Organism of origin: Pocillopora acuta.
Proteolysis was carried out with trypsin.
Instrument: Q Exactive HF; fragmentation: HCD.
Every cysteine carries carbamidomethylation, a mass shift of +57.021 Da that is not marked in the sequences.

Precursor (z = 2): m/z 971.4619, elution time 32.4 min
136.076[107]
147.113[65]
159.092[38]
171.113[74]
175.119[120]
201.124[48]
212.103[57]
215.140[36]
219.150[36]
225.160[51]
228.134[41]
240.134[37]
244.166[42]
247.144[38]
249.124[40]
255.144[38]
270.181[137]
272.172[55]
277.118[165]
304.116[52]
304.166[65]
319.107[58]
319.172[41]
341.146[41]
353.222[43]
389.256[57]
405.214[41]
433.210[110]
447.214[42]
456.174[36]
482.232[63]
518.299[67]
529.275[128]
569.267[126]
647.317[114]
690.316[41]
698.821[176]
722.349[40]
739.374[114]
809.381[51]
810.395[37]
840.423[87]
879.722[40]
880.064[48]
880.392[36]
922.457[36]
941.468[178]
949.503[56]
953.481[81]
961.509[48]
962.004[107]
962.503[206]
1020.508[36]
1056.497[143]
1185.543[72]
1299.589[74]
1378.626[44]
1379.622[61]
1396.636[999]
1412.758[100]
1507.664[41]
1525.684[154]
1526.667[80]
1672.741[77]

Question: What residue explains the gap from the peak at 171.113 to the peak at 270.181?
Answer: The peaks are 99.068 apart, matching valine (V) with residue mass 99.068.

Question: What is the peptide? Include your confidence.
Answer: IGVFEPNEDTTGLSYSGR (confidence 0.99)

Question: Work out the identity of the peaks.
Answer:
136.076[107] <immonium Y>
147.113[65] <unknown>
159.092[38] <unknown>
171.113[74] <b2>
175.119[120] <y1>
201.124[48] <int(LS)>
212.103[57] <int(PN)>
215.140[36] <unknown>
219.150[36] <int(VF-CO)>
225.160[51] <unknown>
228.134[41] <unknown>
240.134[37] <unknown>
244.166[42] <unknown>
247.144[38] <int(VF)>
249.124[40] <int(FE-CO)>
255.144[38] <unknown>
270.181[137] <b3>
272.172[55] <unknown>
277.118[165] <int(FE)>
304.116[52] <unknown>
304.166[65] <int(GVF)>
319.107[58] <unknown>
319.172[41] <y3>
341.146[41] <int(EPN)>
353.222[43] <unknown>
389.256[57] <unknown>
405.214[41] <unknown>
433.210[110] <int(GVFE)>
447.214[42] <unknown>
456.174[36] <int(PNED)>
482.232[63] <y4>
518.299[67] <unknown>
529.275[128] <unknown>
569.267[126] <y5>
647.317[114] <unknown>
690.316[41] <y13-NH3++>
698.821[176] <y13++>
722.349[40] <y7-NH3>
739.374[114] <y7>
809.381[51] <unknown>
810.395[37] <unknown>
840.423[87] <y8>
879.722[40] <unknown>
880.064[48] <unknown>
880.392[36] <unknown>
922.457[36] <unknown>
941.468[178] <y9>
949.503[56] <unknown>
953.481[81] <unknown>
961.509[48] <unknown>
962.004[107] <unknown>
962.503[206] <unknown>
1020.508[36] <unknown>
1056.497[143] <y10>
1185.543[72] <y11>
1299.589[74] <y12>
1378.626[44] <y13-H2O>
1379.622[61] <y13-NH3>
1396.636[999] <y13>
1412.758[100] <unknown>
1507.664[41] <y14-H2O>
1525.684[154] <y14>
1526.667[80] <unknown>
1672.741[77] <y15>

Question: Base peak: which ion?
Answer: The peak at m/z 1396.636 belongs to y13, i.e. the last 13 residues (PNEDTTGLSYSGR), charge 1+.

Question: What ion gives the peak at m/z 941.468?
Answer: It is y9 at m/z 941.468: the last 9 residues (TTGLSYSGR), charge 1+.

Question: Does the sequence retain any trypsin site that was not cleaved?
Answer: No missed sites.

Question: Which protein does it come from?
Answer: Calcium-transporting ATPase (pdam_00006613, A0A3M6T8X3, Pocillopora damicornis), residues 667 to 684 (not unique: other genes encoding it, 1).